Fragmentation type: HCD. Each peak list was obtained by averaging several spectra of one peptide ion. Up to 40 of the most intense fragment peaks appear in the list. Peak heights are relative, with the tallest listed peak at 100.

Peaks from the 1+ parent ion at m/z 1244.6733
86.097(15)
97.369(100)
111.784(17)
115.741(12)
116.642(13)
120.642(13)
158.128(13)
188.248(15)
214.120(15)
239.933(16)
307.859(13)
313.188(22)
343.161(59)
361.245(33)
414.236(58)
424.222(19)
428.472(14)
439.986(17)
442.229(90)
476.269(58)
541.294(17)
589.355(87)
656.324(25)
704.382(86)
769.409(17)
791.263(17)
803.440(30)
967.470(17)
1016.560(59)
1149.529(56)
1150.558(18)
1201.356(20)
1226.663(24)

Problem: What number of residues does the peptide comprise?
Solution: Its length is 12 residues.

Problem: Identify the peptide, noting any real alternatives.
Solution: VEGGVVDLN[+0.9840]TLK
Posterior probability: 99%
Could also be: none

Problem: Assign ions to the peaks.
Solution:
imm(L/I): 86.097
GGV internal: 214.120
GGVV internal: 313.188
b4: 343.161
y3: 361.245
a5: 414.236
b5: 442.229
y4: 476.269
b6: 541.294
y5: 589.355
b7: 656.324
y6: 704.382
b8: 769.409
b10-H2O: 967.470
y10: 1016.560
precursor-H2O: 1226.663